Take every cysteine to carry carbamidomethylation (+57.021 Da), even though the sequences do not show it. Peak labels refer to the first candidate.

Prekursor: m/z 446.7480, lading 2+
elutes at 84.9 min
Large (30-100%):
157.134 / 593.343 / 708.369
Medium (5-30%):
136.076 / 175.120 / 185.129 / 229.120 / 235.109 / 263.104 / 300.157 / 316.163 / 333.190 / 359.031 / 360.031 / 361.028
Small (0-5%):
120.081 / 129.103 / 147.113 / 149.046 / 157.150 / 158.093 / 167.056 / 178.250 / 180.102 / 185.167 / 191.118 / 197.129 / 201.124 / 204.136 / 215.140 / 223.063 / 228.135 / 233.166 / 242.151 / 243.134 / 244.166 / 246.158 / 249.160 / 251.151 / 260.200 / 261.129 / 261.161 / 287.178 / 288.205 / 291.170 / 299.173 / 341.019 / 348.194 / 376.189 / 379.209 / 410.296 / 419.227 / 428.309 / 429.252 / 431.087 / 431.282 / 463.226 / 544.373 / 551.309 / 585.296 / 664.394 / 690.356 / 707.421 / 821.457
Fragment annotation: 175.120 y1, 246.158 y2, 333.190 y3, 593.343 y5, 708.369 y6, 821.457 y7, 185.129 b2, 300.157 b3, 158.093 y1-NH3, 316.163 y3-NH3, 429.252 y4-NH3, 690.356 y6-H2O, 157.134 a2, 201.124 int. IS, 229.120 int. ID, 233.166 int. FI-CO, 235.109 int. DF-CO, 261.161 int. FI, 263.104 int. DF, 348.194 int. FIS, 376.189 int. IDF, 120.081 F immonium
Proposed peptide: AIDFISAR
Conf.: 0.99
Molecular formula: C40H65N11O12
Precursor mass error: +0.0 ppm
Share of listed intensity explained: 77%
Backbone bonds with an ion: 6 of 7
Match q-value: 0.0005
Protein's organism: Caenorhabditis elegans
Observed mass: 891.481 Da
Stretches of unproven order: F4-I5

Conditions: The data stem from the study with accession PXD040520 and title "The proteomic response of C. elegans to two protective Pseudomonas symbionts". The sample originates from Caenorhabditis elegans. The sample: material: whole body; genotype: wild type; treatment: Escherichia coli OP50 (control); time: 12 h post L4 (young adult); medium: peptone-free medium plates. Digestion of the proteins employed trypsin. Fragmentation by HCD; spectra measured on Orbitrap Fusion Lumos.